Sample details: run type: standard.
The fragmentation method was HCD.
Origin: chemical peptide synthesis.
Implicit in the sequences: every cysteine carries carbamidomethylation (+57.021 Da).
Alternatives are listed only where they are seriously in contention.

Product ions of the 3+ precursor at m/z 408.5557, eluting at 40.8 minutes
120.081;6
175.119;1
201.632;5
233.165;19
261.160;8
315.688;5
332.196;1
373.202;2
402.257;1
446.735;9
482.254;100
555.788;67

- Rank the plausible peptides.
  IFAFDLDARR, 99%

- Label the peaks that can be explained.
  - 175.119: y1
- 402.257: y3
- 201.632: y3++
- 315.688: y5++
- 373.202: y6++
- 446.735: y7++
- 482.254: y8++
- 555.788: y9++
- 261.160: b2
- 332.196: b3
- 233.165: a2
- 120.081: imm F

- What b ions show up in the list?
  b2 and b3.

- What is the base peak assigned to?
  Peak m/z 482.254 -> y8++: the last 8 residues (AFDLDARR), charge 2+.

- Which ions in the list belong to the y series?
  y1, y3, y5, y6, y7, y8 and y9.

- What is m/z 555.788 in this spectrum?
  That peak, m/z 555.788, is y9++: the last 9 residues (FAFDLDARR), charge 2+.